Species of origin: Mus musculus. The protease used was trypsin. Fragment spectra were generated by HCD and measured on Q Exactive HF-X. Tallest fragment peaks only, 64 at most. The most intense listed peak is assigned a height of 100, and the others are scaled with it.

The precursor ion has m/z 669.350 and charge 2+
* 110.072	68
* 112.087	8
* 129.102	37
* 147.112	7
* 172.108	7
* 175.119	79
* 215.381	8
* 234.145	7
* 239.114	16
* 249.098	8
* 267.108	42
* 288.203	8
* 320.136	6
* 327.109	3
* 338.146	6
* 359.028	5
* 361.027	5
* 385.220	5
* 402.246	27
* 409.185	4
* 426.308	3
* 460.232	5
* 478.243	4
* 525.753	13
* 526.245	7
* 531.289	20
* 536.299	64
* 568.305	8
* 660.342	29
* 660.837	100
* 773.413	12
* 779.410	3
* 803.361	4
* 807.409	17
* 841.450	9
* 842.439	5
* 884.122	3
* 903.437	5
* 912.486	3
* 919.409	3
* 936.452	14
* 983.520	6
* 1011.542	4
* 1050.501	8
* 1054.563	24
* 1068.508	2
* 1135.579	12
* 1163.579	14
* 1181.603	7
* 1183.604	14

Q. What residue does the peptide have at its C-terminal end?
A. Arginine (R)

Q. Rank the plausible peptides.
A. HEAARLEENLR [99%]

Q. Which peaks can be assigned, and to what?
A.
y1	175.119
y2	288.203
y3	402.246
y4	531.289
y6	773.413
y9(2+)	536.299
b2	267.108
b3	338.146
b4	409.185
b7	807.409
b8	936.452
b9	1050.501
b9(2+)	525.753
b10	1163.579
y3-NH3	385.220
y7-NH3	912.486
y8-NH3	983.520
y9-NH3	1054.563
y10-NH3	1183.604
b2-H2O	249.098
b3-H2O	320.136
a2	239.114
a10	1135.579
precursor-NH3(2+)	660.837
imm. H	110.072
imm. R-NH3	112.087

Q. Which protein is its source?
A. Nuclear receptor corepressor 1 (Ncor1, Q60974), residues 1860 to 1870.

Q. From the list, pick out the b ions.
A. b2, b3, b4, b7, b8, b9 and b10.

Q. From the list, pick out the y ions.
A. y1, y2, y3, y4, y6 and y9.